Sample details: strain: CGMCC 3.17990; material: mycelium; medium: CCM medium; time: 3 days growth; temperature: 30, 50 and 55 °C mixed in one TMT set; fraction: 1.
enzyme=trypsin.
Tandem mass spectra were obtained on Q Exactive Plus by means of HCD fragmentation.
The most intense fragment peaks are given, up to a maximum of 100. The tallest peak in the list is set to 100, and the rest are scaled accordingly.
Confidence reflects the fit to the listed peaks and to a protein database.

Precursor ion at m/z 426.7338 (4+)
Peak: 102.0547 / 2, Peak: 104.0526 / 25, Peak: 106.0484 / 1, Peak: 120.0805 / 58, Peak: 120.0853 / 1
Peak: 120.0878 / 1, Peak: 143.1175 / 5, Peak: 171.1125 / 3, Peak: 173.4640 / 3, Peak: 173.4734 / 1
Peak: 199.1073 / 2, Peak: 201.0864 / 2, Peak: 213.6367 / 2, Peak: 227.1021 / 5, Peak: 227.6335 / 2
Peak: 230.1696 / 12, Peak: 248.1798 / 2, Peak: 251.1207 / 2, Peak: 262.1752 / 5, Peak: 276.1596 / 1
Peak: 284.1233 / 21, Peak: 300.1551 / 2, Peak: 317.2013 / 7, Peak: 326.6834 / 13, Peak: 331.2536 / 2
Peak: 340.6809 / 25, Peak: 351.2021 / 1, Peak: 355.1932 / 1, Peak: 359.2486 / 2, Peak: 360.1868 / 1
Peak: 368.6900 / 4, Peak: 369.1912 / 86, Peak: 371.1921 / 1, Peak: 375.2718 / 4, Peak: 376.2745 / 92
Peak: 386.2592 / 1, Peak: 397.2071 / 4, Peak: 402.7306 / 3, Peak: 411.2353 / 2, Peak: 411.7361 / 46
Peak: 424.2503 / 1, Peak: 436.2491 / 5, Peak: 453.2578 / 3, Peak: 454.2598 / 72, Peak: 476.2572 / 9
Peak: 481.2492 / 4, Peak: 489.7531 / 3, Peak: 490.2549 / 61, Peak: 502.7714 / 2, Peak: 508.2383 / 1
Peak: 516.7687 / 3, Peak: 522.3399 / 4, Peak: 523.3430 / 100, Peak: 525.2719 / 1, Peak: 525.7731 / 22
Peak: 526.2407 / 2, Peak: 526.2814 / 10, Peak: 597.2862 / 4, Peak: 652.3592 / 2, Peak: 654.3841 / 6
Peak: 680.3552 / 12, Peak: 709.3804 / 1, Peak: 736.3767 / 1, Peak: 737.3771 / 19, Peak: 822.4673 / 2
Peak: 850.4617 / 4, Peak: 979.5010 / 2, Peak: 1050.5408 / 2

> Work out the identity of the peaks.
y1+ +K[+229.1629] (376.2745); y2+ +F (523.3430); y2++ (262.1752); y3+ +M (654.3841); b1+ +[+229.1629]-S (317.2013); b2+ +H (454.2598); b2++ (227.6335); b3++ +P (276.1596); b4+ +E (680.3552); b4++ (340.6809); b5+ +G (737.3771); b5++ (369.1912); b6+ +I (850.4617); b7+ +E (979.5010); b7++ (490.2549); b8+ +A (1050.5408); b8++ (525.7731); y1-NH3+ (359.2486); b2-H2O+ (436.2491); b5-H2O++ (360.1868); b7-H2O++ (481.2492); b8-H2O++ (516.7687); a4+ (652.3592); a5+ (709.3804); a6+ (822.4673); int(GI-CO) (143.1175); int(GI) (171.1125); int(PE-CO) (199.1073); int(EA) (201.0864); int(PE) (227.1021); int(PEG) (284.1233); int(EGI) (300.1551); int(GIEA) (371.1921); int(PEGI) (397.2071); int(PEGIEA) (597.2862); immonium E (102.0547); immonium M (104.0526); immonium F (120.0805); tag ion (230.1696)

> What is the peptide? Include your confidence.
[+229.1629]-SHPEGIEAMFK[+229.1629] [secure]

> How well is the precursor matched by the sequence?
A theoretical m/z of 426.7352 puts the error at -3.4 ppm.

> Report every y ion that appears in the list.
y1, y2 and y3.

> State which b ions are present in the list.
b1, b2, b3, b4, b5, b6, b7 and b8.